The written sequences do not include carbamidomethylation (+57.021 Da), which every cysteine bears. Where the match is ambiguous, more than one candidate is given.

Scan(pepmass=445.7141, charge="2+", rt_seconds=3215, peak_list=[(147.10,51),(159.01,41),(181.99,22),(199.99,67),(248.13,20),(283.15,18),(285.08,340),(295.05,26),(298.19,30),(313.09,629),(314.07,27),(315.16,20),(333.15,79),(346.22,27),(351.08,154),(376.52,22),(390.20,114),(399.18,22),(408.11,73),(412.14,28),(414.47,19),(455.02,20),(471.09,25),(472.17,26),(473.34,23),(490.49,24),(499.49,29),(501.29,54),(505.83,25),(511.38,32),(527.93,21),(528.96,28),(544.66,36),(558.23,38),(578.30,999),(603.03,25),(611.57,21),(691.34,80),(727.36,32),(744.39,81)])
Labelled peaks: 147.10 -> y1; 333.15 -> y2; 390.20 -> y3; 578.30 -> y5; 691.34 -> y6; 346.22 -> y6++; 199.99 -> b2; 313.09 -> b3; 501.29 -> b5; 558.23 -> b6; 744.39 -> b7; 181.99 -> b2-H2O; 295.05 -> b3-H2O; 727.36 -> b7-NH3; 285.08 -> a3; 159.01 -> immonium W
Match: (+27.99)-GNLMGGWK
P(correct): 0.90
Mods: formylation on the N-terminus
Calculated monoisotopic mass: 889.4116 Da
Error: +2.3 ppm
Order not fixed by the main ion series: G1-N2, M4-G5

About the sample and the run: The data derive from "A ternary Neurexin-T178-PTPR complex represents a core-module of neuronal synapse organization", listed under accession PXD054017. The study's record names Mus musculus and Rattus norvegicus. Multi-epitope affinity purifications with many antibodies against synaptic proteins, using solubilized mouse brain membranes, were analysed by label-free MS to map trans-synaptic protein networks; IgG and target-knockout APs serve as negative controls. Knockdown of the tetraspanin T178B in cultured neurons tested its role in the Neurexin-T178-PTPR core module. Sample details: material: brain membrane fraction; treatment: affinity purification with anti-NRX1-3; method: Orbitrap Elite, CID top10. The digest was prepared with trypsin. The fragmentation method was CID. Fragment masses are of low resolution, good to about 0.5 m/z.